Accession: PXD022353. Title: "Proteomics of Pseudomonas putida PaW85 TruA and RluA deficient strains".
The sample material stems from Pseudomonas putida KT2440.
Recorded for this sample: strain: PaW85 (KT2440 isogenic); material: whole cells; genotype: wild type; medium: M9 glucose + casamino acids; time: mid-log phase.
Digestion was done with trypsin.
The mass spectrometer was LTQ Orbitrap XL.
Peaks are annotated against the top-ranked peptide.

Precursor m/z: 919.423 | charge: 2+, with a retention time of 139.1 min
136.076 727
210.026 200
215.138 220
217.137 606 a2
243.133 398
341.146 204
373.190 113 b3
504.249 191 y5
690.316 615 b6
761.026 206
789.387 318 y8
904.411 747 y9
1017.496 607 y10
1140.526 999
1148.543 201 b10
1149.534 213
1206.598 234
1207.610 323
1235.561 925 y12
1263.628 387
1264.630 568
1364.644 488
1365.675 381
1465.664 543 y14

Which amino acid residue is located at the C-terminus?
Arginine, symbol R.

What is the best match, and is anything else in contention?
MIQTQ(deam)SMLDVADNSGAR
Confidence: high, 95%

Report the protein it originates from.
Large ribosomal subunit protein uL14 (rplN, Q88QM5), residues 1 to 17.

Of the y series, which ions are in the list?
y5, y8, y9, y10, y12 and y14.